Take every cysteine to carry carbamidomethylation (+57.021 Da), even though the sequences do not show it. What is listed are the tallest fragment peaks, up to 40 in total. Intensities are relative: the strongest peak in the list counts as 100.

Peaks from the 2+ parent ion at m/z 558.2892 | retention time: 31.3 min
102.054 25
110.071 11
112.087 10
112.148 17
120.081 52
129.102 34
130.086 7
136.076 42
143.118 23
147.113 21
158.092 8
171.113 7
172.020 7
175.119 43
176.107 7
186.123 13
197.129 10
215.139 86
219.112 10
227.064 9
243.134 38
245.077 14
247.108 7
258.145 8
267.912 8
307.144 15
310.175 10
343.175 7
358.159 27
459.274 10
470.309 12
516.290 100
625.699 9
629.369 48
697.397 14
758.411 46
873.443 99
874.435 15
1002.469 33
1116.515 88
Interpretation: IEDELGVNAR
Confidence: 99%
PTMs: none | Chemical formula: C46H78N14O18 | Bond coverage: 7 of 9 | From protein: Enolase (eno, S5ZXQ7) | Observed mass: 1114.564 Da | Residues the ladder does not order: V7-A9
Ion assignments:
102.054 25 imm(E)
110.071 11 unknown
112.087 10 imm(R-NH3)
112.148 17 unknown
120.081 52 unknown
129.102 34 unknown
130.086 7 unknown
136.076 42 unknown
143.118 23 internal LG-CO
147.113 21 unknown
158.092 8 y1-NH3
171.113 7 internal LG
172.020 7 unknown
175.119 43 y1
176.107 7 unknown
186.123 13 unknown
197.129 10 unknown
215.139 86 a2
219.112 10 unknown
227.064 9 internal ED-H2O
243.134 38 b2
245.077 14 internal ED
247.108 7 unknown
258.145 8 unknown
267.912 8 unknown
307.144 15 unknown
310.175 10 unknown
343.175 7 y3-NH3
358.159 27 b3
459.274 10 y4
470.309 12 unknown
516.290 100 y5
625.699 9 unknown
629.369 48 y6
697.397 14 unknown
758.411 46 y7
873.443 99 y8
874.435 15 unknown
1002.469 33 y9
1116.515 88 unknown

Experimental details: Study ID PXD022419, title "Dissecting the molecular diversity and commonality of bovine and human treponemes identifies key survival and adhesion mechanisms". Sample conditions: organism: Treponema pedis; material: cell pellet. Digestion enzyme: trypsin. The data come from Q Exactive.